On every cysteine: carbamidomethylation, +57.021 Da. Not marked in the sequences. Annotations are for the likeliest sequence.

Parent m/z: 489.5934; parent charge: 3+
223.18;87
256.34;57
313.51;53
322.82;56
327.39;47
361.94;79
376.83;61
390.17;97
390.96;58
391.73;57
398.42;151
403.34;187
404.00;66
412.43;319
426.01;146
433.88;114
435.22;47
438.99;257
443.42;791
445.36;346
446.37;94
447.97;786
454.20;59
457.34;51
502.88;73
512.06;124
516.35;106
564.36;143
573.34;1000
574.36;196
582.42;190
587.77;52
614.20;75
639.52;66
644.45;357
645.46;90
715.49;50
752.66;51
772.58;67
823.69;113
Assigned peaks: 445.36 y4; 223.18 y4(2+); 516.35 y5 +A; 573.34 y6 +G; 644.45 y7 +A; 322.82 y7(2+); 715.49 y8 +A; 772.58 y9 +G; 443.42 y10(2+) +P(+15.99); 327.39 b3 +LGR; 582.42 b6 +PGT; 376.83 b8(2+) +P(+15.99)G; 412.43 b9(2+) +A; 447.97 b10(2+) +A; 512.06 b12(2+) +GA; 564.36 b6-H2O; 403.34 b9-H2O(2+); 438.99 b10-H2O(2+); 502.88 b12-H2O(2+); 446.37 y4 iso1; 574.36 y6 iso1; 645.46 y7 iso1
Potential peptides: {"LGRPGTP(+15.99)GAAGAP(+15.99)GQK": "75%"}
Observed mass: 1465.758 Da

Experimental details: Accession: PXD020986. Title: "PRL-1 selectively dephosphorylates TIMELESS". Sample species: Drosophila melanogaster. Proteins were proteolysed with trypsin. Run on LTQ Orbitrap Elite, fragmented with CID. Expect fragment mass errors of up to 0.5 m/z.